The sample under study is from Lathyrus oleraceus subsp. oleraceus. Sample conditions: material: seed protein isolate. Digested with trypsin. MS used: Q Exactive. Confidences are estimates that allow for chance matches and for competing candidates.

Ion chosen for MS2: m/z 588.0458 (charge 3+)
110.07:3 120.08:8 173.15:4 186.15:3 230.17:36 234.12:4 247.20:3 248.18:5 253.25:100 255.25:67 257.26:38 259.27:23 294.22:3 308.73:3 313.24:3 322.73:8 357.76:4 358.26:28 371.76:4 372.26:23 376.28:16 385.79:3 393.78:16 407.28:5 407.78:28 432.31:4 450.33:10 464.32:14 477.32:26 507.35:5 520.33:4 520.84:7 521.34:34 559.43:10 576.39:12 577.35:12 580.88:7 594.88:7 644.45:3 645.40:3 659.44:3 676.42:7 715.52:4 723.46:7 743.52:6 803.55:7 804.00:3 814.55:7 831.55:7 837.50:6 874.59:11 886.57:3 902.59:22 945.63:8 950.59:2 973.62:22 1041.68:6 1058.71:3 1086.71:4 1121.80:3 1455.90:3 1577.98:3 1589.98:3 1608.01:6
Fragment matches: y1 +K(tmt) (376.28); y3 +GS (520.33); y4 +G (577.35); y5 +V (676.42); b1^2+ +(tmt)-K(tmt) (294.22); b3 +PF (831.55); b4 +A (902.59); b5 +A (973.62); b6 +I (1086.71); y1-18 (358.26); a1 (559.43); a3 (803.55); a4 (874.59); a5 (945.63); a6 (1058.71); Imm-F (120.08); tag ion (230.17)
Top hit: (tmt)-K(tmt)PFAAIVGGSK(tmt) [99%]
Modified residues: a TMT 6/10/11-plex tag on the N-terminus, a TMT 6/10/11-plex tag on K1 and a TMT 6/10/11-plex tag on K11 | Molecular formula: C74[13C]12H143N16[15N]3O19 | Theoretical neutral mass: 1761.1121 Da | Matched intensity: 28% | Backbone bonds with an ion: 8 of 10 | Source protein: Phosphoglycerate kinase (KIW84_010284, A0A9D5BBA5) | Protein positions: 286-296 | Order not fixed by the main ion series: P2-F3, G9-S10